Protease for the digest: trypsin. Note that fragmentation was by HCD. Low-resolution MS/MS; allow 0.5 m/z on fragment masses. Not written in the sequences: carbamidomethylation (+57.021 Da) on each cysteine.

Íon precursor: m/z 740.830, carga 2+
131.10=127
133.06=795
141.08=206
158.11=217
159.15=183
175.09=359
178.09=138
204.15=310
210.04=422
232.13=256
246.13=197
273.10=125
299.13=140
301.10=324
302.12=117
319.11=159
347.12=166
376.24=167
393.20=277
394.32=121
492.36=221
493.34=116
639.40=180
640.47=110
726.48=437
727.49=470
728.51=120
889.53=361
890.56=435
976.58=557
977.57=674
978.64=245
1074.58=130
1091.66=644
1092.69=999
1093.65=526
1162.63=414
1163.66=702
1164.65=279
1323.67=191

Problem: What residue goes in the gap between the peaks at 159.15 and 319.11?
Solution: The gap amounts to 159.96; the matching residue is cysteine (C) with carbamidomethylation at residue mass 160.03.

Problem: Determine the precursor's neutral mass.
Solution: 1479.645 Da, obtained as 2 × (m/z − 1.00728).

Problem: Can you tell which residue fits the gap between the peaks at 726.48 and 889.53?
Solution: The separation is 163.05, consistent with tyrosine (Y) at residue mass 163.06.

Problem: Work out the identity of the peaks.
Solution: y(1) +R at 175.09, y(2) +A at 246.13, y(3) +F at 393.20, y(4) +V at 492.36, y(5) +F at 639.40, y(6) +S at 726.48, y(7) +Y at 889.53, y(8) +S at 976.58, y(9) +D at 1091.66, y(10) +A at 1162.63, b(2) +GT at 159.15, b(3) +C at 319.11, y(1)-NH3 at 158.11, y(3)-NH3 at 376.24, y(9)-NH3 at 1074.58, b(2)-H2O at 141.08, b(3)-H2O at 301.10, a(2) at 131.10

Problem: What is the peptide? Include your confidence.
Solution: GTCADSYSFVFAR - 0.99

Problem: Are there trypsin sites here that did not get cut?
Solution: No, none.

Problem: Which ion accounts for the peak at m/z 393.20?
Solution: m/z: 393.20 | Ion: y(3) | Description: the last 3 residues (FAR), charge 1+

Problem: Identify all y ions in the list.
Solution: y1, y2, y3, y4, y5, y6, y7, y8, y9 and y10.